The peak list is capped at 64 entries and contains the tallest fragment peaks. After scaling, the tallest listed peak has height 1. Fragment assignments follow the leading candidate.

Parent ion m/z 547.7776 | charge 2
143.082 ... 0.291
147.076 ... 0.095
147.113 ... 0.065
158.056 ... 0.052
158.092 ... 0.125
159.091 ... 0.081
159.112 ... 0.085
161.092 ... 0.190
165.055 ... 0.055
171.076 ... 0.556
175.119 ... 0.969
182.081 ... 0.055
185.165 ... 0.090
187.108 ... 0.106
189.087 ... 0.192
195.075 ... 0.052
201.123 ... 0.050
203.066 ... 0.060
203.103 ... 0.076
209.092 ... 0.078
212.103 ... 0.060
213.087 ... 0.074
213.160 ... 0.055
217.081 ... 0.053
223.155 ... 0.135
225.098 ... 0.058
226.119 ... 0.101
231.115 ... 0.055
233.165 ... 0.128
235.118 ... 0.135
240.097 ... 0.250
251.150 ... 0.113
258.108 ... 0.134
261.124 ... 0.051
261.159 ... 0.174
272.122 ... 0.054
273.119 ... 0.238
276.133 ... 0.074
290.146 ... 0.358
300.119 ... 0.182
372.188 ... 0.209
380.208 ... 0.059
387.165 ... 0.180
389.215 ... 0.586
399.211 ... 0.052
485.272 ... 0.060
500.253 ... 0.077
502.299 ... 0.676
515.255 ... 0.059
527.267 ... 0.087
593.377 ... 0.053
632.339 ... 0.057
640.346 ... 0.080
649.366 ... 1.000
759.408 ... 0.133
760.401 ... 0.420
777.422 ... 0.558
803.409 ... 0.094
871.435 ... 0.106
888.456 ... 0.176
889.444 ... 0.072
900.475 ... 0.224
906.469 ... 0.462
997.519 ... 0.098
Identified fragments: [(175.119, "y1"), (290.146, "y2"), (389.215, "y3"), (502.299, "y4"), (649.366, "y5"), (777.422, "y6"), (906.469, "y7"), (189.087, "b2"), (158.092, "y1-NH3"), (273.119, "y2-NH3"), (372.188, "y3-NH3"), (485.272, "y4-NH3"), (632.339, "y5-NH3"), (759.408, "y6-H2O"), (760.401, "y6-NH3"), (380.208, "y6-H2O^2+"), (888.456, "y7-H2O"), (889.444, "y7-NH3"), (171.076, "b2-H2O"), (300.119, "b3-H2O"), (161.092, "a2"), (185.165, "int(LV-CO)"), (213.160, "int(LV)"), (233.165, "int(FL-CO)"), (240.097, "int(EQ-H2O)"), (258.108, "int(EQ)"), (261.159, "int(FL)"), (276.133, "int(QF)")]
Match: STEQFLVDR
Match confidence: 99%
Mods: none | Theoretical neutral mass: 1093.5404 Da | Intensity explained: 72% | Bond coverage: 7 of 8 | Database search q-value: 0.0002 | Protein match: Catalase-peroxidase (katG, A0A175WC99) | Protein's organism: Madurella mycetomatis | Peptide ends: one end was not made by the enzyme | Order not fixed by the main ion series: S1-T2

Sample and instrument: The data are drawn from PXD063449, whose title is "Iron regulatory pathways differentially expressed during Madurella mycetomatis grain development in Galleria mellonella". The biological material was derived from Madurella mycetomatis. Conditions of this sample: strain: MM55; material: mycelia; treatment: iron limitation; time: 7 days; medium: iron-deplete yeast nitrogen base with glucose and glutamine, pH 6.5; extract: SDS lysate, FASP tryptic digest. The digesting enzyme was trypsin. Spectra from Q Exactive, fragmentation method HCD.